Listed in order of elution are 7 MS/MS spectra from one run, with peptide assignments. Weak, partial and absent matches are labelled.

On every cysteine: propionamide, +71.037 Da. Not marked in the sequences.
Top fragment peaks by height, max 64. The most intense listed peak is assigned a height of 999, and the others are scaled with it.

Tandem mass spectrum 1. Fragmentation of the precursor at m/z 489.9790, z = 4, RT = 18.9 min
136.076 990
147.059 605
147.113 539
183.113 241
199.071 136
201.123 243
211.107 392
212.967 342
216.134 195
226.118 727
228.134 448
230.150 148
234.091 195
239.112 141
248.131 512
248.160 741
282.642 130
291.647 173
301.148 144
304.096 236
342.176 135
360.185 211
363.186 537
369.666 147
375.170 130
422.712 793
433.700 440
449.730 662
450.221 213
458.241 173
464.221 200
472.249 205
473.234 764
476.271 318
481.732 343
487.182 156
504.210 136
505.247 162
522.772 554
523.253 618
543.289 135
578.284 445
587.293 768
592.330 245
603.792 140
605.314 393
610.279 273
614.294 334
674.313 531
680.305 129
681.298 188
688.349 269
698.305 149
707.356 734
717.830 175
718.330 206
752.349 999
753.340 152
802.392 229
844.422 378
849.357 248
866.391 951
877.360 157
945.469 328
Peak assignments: -
Proposed peptide: unknown

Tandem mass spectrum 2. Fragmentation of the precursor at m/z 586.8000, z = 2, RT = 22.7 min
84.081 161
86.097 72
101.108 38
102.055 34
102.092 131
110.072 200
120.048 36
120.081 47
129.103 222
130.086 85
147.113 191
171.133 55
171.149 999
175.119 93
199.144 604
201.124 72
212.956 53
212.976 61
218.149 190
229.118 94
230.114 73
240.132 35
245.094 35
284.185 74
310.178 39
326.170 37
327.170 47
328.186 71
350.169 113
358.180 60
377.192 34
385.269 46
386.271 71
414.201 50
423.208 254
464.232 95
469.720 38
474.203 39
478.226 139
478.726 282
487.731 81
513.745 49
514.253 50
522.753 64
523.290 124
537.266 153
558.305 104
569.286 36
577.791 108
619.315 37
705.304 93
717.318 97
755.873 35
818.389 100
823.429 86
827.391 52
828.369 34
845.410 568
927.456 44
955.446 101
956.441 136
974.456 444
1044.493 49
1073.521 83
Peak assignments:
ion	m/z
y(1)	147.113
y(2)	218.149
y(5)	619.315
y(7)	845.410
y(7)^2	423.208
y(8)	974.456
y(8)^2	487.731
y(9)	1073.521
y(9)^2	537.266
b(2)	199.144
b(3)	328.186
b(6)	705.304
b(7)	818.389
b(8)	955.446
b(8)^2	478.226
b(9)^2	513.745
y(1)-18	129.103
y(1)-17	130.086
y(2)-17	201.124
y(7)-18	827.391
y(7)-18^2	414.201
y(8)-18	956.441
y(8)-18^2	478.726
b(3)-18	310.178
a(2)	171.149
a(8)	927.456
p-18^2	577.791
VE internal	229.118
VEP internal	326.170
imm. K-17	84.081
imm. L/I	86.097
imm. K	101.108
imm. E	102.055
imm. H	110.072
Proposed peptide: VVEPEEIHAK plus a sodium ion in place of a proton (+21.982 Da), site not determined
Posterior probability: 90%
Other candidates: none close

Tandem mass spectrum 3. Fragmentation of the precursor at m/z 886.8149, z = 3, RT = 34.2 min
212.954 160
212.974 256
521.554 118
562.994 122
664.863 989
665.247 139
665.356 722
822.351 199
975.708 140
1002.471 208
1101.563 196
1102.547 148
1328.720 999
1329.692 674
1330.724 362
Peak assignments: -
Proposed peptide: not identified

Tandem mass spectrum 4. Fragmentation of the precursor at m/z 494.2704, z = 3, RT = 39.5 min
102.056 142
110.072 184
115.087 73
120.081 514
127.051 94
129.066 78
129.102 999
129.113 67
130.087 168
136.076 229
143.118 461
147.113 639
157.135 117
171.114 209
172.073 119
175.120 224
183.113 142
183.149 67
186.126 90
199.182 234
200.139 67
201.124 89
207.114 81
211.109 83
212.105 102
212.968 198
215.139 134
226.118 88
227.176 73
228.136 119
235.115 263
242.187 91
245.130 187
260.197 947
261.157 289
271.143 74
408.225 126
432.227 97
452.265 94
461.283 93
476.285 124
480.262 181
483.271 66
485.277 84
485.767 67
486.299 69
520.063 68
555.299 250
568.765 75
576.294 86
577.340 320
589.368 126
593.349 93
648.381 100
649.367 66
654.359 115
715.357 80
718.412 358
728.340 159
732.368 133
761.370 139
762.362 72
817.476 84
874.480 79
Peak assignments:
ion	m/z
y(1)	147.113
y(2)	260.197
y(4)^2	261.157
b(2)	215.139
b(7)	732.368
y(1)-18	129.102
y(1)-17	130.087
y(2)-18	242.187
imm. F	120.081
Proposed peptide: TLSGKNMLNNFLK picked at isotope +1
Posterior probability: 70%
Other candidates: none close

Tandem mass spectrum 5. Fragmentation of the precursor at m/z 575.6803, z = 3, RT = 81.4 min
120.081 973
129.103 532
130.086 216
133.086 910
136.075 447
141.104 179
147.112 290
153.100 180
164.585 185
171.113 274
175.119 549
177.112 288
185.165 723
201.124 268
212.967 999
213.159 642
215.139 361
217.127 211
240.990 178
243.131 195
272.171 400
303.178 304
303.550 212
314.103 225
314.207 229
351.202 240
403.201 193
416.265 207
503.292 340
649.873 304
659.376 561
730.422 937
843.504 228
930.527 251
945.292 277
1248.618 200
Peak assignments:
ion	m/z
y(1)	175.119
y(3)	303.178
y(4)	416.265
y(5)	503.292
y(6)	659.376
y(7)	730.422
y(8)	843.504
y(9)	930.527
y(13)^2	649.873
b(2)	213.159
b(3)	314.207
a(2)	185.165
Proposed peptide: LVTLPGITSLAK[+27.9949]SLGAR
Posterior probability: 90%
Other candidates: none close

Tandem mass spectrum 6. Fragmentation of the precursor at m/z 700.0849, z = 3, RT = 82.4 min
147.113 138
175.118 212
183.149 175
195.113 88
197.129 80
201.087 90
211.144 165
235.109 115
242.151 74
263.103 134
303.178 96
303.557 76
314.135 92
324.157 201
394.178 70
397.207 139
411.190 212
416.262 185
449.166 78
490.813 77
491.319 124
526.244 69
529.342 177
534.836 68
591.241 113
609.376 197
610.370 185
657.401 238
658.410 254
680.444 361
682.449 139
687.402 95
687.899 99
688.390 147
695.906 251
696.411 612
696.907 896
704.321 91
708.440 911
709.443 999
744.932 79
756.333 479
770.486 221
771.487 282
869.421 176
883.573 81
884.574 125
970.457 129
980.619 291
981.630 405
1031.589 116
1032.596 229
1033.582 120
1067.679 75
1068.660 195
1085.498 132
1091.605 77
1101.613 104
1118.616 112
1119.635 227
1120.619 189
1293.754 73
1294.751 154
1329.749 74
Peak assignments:
ion	m/z
y(1)	175.118
y(2)	303.178
y(3)	416.262
y(4)	529.342
y(5)	657.401
y(6)	770.486
y(7)	883.573
y(8)	980.619
y(8)^2	490.813
y(11)	1293.754
y(12)^2	695.906
b(5)	609.376
b(6)	708.440
b(9)	1031.589
b(10)	1118.616
y(12)-17^2	687.402
a(6)	680.444
PES internal	314.135
PPE internal	324.157
PPES internal	411.190
y(12)-17^2 M+1	687.899
Proposed peptide: RPLE[+14.0157]VVPPESPLIQLLQR
Posterior probability: 80%
Other candidates: R[+14.0157]PLEVVPPESPLIQLLQR [5%]

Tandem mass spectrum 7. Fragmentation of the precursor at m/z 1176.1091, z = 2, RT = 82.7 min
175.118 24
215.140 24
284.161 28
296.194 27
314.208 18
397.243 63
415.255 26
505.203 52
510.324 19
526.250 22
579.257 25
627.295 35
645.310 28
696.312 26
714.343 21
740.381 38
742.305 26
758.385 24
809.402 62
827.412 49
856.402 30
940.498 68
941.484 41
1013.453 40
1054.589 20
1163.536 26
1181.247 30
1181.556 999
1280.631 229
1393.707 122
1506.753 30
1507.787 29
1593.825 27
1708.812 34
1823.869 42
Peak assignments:
ion	m/z
y(1)	175.118
y(4)	579.257
y(5)	742.305
y(8)	1013.453
y(10)	1181.556
y(11)	1280.631
y(12)	1393.707
y(14)	1593.825
y(16)	1823.869
b(3)	314.208
b(4)	415.255
b(7)	758.385
y(3)-17	505.203
y(10)-18	1163.536
b(3)-18	296.194
b(4)-18	397.243
b(5)-18	510.324
b(7)-18	740.381
b(8)-18	827.412
b(9)-18	940.498
LT internal	215.140
Proposed peptide: LSLTLDDSLLVPAGTLYGW[+31.9898]ER
Posterior probability: 85%
Other candidates: none close

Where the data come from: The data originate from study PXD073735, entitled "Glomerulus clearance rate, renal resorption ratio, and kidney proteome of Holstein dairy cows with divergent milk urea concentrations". Sample: Bos taurus. Kidney cortex and medulla powder was lysed, separated by SDS-PAGE, and each lane cut into 10 slices for in-gel trypsin digestion. Peptides were run on EASY-nLC 1200 C18 nanoLC with a Q Exactive HF Orbitrap; slice data merged per animal. Conditions of this sample: strain: German Holstein; material: kidney cortex and medulla; medium: total mixed ration, 15% crude protein. Digestion: trypsin. Instrument: Q Exactive HF.